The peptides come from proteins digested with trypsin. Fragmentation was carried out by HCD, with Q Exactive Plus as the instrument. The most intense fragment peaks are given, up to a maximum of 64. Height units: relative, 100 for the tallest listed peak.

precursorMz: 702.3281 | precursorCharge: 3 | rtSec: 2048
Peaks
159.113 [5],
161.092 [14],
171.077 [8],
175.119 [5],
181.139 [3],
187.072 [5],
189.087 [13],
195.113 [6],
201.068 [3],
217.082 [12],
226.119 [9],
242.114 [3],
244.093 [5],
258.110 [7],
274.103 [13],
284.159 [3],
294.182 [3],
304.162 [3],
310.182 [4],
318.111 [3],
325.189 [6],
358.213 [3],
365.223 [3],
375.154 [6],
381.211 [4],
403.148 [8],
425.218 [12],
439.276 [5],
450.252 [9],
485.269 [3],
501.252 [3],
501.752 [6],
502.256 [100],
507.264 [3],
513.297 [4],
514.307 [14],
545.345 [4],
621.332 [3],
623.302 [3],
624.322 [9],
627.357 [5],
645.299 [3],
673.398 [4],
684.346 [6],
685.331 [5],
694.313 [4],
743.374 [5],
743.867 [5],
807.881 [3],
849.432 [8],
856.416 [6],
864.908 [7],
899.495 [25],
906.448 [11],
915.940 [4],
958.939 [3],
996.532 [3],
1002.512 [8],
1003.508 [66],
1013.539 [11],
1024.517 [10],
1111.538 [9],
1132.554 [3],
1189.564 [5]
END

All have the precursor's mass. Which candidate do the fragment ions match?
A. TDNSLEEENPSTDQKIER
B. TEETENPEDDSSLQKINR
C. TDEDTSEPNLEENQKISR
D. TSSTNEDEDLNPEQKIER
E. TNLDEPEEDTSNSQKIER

(D)
Ion matches (b and y): 5 for A, 1 for B, 4 for C, 13 for D and 4 for E.

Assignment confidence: confident
Assigned peaks:
mz,ion
161.092,a2
171.077,b2-18
175.119,y1
189.087,b2
258.110,b3-18
304.162,y2
325.189,internal LNP
450.252,y7^2
545.345,y4
621.332,y10^2
673.398,y5
743.374,y12^2
807.881,y13^2
864.908,y14^2
899.495,y7
958.939,y16^2
1013.539,y8